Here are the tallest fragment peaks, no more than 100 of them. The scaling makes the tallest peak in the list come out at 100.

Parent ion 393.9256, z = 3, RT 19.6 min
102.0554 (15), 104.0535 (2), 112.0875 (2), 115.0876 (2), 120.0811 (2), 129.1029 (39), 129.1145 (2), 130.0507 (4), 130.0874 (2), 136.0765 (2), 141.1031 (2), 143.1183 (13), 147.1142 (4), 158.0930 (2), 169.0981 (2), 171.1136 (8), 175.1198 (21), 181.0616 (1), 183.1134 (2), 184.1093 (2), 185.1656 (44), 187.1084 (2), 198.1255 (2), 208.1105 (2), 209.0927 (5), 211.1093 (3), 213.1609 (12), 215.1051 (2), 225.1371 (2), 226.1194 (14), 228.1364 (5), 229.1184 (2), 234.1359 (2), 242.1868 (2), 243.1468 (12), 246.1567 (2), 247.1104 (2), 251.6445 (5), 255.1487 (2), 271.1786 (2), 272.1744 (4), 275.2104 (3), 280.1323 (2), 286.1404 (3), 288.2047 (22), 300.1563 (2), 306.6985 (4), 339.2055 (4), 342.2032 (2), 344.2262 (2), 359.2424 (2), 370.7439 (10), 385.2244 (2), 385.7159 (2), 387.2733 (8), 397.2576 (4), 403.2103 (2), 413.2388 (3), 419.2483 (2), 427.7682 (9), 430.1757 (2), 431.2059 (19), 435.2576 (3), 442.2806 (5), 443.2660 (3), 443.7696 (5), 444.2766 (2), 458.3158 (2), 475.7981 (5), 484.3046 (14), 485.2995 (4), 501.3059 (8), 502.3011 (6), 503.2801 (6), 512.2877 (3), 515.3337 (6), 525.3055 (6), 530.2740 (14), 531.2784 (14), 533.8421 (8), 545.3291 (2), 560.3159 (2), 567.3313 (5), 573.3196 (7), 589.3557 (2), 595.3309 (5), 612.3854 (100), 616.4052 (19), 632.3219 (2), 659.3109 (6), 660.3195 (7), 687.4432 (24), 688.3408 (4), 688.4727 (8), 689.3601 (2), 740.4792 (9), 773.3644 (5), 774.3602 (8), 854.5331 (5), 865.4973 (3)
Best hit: LVLNKPGVLAR (0.99)
Mods: none | Elemental formula: C54H98N16O13 | Matched intensity: 37% | Bond coverage: 10 of 10
Peak annotations:
175.1198  y1
246.1567  y2
359.2424  y3
458.3158  y4
515.3337  y5
612.3854  y6
306.6985  y6(2+)
740.4792  y7
370.7439  y7(2+)
854.5331  y8
427.7682  y8(2+)
484.3046  y9(2+)
533.8421  y10(2+)
213.1609  b2
158.0930  y1-NH3
419.2483  y8-NH3(2+)
475.7981  y9-NH3(2+)
185.1656  a2
112.0875  Imm-R-NH3
129.1145  Imm-R

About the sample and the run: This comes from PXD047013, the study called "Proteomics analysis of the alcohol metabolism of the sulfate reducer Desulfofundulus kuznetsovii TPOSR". The origin of the sample is Desulfofundulus sp. TPOSR. Proteins were cut into peptides with trypsin. The fragmentation method was HCD, and the measurements were made on Orbitrap Exploris 480.